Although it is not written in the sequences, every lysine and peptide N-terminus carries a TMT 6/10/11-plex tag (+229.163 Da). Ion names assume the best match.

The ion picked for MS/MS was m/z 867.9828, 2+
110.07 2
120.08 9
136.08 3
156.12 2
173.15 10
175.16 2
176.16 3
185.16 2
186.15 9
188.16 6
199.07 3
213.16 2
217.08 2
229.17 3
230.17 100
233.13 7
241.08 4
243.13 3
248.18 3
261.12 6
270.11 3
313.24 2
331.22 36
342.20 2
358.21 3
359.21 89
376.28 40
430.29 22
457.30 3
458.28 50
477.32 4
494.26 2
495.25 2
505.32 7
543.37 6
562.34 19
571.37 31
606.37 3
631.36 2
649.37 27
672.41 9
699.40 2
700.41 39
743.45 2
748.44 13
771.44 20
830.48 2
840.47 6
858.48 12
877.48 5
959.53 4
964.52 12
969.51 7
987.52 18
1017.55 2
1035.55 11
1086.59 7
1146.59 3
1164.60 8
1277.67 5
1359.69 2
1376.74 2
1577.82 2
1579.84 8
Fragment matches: 376.28 -> y1 +K | 505.32 -> y2 +E | 562.34 -> y3 +G | 649.37 -> y4 +S | 748.44 -> y5 +V | 877.48 -> y6 +E | 964.52 -> y7 +S | 1035.55 -> y8 +A | 1164.60 -> y9 +E | 1277.67 -> y10 +L | 1376.74 -> y11 +V | 359.21 -> b1 +E | 458.28 -> b2 +V | 571.37 -> b3 +L | 700.41 -> b4 +E | 771.44 -> b5 +A | 858.48 -> b6 +S | 987.52 -> b7 +E | 1086.59 -> b8 +V | 1359.69 -> b11 +SGE | 631.36 -> y4-H2O | 1017.55 -> y8-H2O | 1146.59 -> y9-H2O | 840.47 -> b6-H2O | 969.51 -> b7-H2O | 331.22 -> a1 | 430.29 -> a2 | 543.37 -> a3 | 672.41 -> a4 | 743.45 -> a5 | 830.48 -> a6 | 959.53 -> a7 | 185.16 -> int(VL-CO) | 199.07 -> int(SE-H2O) | 213.16 -> int(VL) | 217.08 -> int(SE) | 243.13 -> int(LE) | 342.20 -> int(VLE) | 230.17 -> tag ion
Candidates:
1. EVLEASEVSGEK	firm, 99%
PTMs: only the fixed ones
Molecular formula: C69[13C]8H129N15[15N]2O27
Theoretical neutral mass: 1733.9453 Da
Intensity explained: 86%
Cleavages seen: 11 of 11
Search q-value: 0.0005
From protein: Cytosol aminopeptidase domain-containing protein (KIW84_040262, A0A9D4X719)
Protein positions: 481-492
Protein's organism: Pisum sativum

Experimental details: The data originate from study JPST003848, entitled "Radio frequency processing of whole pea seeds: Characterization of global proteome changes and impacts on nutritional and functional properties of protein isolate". Sample origin: Lathyrus oleraceus subsp. oleraceus. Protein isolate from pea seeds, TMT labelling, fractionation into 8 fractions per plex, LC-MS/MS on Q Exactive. Recorded for this sample: material: seed protein isolate. Proteolytic enzyme: trypsin. Spectra were acquired by HCD fragmentation; the instrument was Q Exactive.